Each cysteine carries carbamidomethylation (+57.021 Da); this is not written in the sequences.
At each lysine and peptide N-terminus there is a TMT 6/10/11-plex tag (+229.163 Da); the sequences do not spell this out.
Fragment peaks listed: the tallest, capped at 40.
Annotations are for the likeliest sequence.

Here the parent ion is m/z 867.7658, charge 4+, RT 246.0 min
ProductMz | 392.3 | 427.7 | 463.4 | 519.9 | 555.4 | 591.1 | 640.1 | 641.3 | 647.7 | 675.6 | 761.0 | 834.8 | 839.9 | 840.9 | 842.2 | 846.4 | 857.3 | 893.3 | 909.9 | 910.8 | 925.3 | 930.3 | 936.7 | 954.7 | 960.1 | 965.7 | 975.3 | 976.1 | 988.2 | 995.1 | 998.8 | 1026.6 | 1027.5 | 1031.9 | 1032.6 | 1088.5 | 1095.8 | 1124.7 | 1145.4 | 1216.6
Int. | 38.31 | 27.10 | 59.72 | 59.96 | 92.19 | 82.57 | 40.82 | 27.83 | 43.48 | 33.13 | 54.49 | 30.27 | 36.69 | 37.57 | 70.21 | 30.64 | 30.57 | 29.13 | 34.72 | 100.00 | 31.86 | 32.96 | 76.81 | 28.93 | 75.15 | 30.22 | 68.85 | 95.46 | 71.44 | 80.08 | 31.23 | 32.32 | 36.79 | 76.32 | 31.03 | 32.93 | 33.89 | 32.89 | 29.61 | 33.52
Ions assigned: 936.7 (y6), 1124.7 (y8), 910.8 (y15++), 1031.9 (y17++), 1088.5 (y18++), 427.7 (b8++), 893.3 (b17++), 1095.8 (b21++), 1216.6 (b24++), 975.3 (y16++ or b18++)
Candidates:
1) VAAGLAAAALAALLLEHYGLAGPSTPLPKPR, strong
PTMs: only the fixed ones; Chemical formula: C155[13C]8H269N39[15N]2O41; Error: -2.7 ppm; Matched intensity: 27%; Backbone bonds with an ion: 9 of 30; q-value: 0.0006; Residues the ladder does not order: V1-A8, A9-L13, L15-E16, Y18-A21, G22-P23, P26-R31

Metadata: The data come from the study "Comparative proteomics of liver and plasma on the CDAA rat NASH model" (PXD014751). Origin (species): Rattus norvegicus. The sample: strain: Han Wistar (RjHan:WI); time: 12 weeks on diet; diet: CDAA and CSAA animals mixed in one TMT plex. Digestion enzyme: trypsin. Acquired on Orbitrap Fusion Lumos with CID. MS2 resolution: low (0.5 m/z tolerance).